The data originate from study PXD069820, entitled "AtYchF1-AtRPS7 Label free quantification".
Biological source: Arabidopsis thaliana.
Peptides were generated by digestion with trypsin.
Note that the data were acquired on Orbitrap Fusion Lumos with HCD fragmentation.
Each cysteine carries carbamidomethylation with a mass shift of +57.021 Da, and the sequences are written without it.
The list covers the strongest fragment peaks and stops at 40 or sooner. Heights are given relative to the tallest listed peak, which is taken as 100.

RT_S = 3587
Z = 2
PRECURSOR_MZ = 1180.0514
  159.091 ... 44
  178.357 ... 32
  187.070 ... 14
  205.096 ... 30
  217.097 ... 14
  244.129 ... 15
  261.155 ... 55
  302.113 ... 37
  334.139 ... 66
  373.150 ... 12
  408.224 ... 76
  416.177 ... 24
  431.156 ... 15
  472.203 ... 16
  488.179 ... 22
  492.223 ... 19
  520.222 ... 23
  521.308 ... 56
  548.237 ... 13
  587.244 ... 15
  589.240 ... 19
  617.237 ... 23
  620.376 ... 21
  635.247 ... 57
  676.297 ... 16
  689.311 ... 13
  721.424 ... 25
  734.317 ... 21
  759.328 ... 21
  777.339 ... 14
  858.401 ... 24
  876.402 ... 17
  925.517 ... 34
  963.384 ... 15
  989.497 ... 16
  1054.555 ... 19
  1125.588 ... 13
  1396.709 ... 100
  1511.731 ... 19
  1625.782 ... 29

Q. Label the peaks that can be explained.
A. 261.155 [y2 +NK]; 408.224 [y3 +F]; 521.308 [y4 +I]; 620.376 [y5 +V]; 721.424 [y6 +T]; 925.517 [y8 +GF]; 1054.555 [y9 +E]; 1125.588 [y10 +A]; 1396.709 [y13 +PSS]; 1511.731 [y14 +D]; 1625.782 [y15 +N]; 205.096 [b2 +FG]; 334.139 [b3 +E]; 520.222 [b4 +W]; 635.247 [b5 +D]; 734.317 [b6 +V]; 963.384 [b8 +ND]; 244.129 [y2-17]; 617.237 [b5-18]; 492.223 [a4]; 187.070 [internal-GE]; 302.113 [internal-WD]; 373.150 [internal-GEW]; 431.156 [internal-EWD]; 472.203 [internal-PSSAE]; 488.179 [internal-GEWD]; 159.091 [imm W]

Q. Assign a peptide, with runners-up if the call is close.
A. FGEWDVNDPSSAEGFTVIFNK (prob. 99%)

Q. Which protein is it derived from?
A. RPM1-interacting protein 4 (RIN4) family protein (At2g04410, F4IV84), residues 11 to 31; it is shared, with other genes numbering 1.